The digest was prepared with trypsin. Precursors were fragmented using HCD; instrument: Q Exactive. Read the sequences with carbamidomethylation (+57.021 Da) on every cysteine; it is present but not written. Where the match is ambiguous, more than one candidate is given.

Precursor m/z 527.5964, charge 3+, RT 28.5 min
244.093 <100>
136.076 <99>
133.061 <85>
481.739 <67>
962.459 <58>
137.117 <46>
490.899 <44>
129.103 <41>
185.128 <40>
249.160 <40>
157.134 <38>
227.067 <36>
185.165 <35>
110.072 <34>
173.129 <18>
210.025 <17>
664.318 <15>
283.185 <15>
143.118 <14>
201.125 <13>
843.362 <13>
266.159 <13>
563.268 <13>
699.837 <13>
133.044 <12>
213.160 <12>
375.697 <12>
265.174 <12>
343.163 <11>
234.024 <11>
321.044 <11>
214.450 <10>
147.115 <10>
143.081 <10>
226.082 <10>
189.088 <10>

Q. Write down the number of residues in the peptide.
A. Residue count: 13.

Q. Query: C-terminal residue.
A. K, lysine.

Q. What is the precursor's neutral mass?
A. 1579.767 Da; that is (m/z − 1.00728) times 3.

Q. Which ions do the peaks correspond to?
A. y2 +QK[+8.0142] at 283.185, y6(2+) at 375.697, y8 +PD at 962.459, y8(2+) at 481.739, y9(2+) +Y at 563.268, b2 +DQ at 244.093, b3 +V at 343.163, y1-18 at 137.117, y2-18 at 265.174, y2-17 at 266.159, b2-18 at 226.082, b2-17 at 227.067, internal VI-28 at 185.165, internal VI at 213.160, immonium Y at 136.076

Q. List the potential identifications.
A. DQVIYPDGR[+10.0083]EDQK[+8.0142]
Confidence: very strong, 99%
Runners-up: n/a

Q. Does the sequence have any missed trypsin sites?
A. It has none.

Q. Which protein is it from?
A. ATP-binding cassette sub-family D member 3 (ABCD3, P28288, Homo sapiens), residues 521 to 533.

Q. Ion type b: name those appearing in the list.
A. b2 and b3.

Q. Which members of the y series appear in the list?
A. y2, y6, y8 and y9.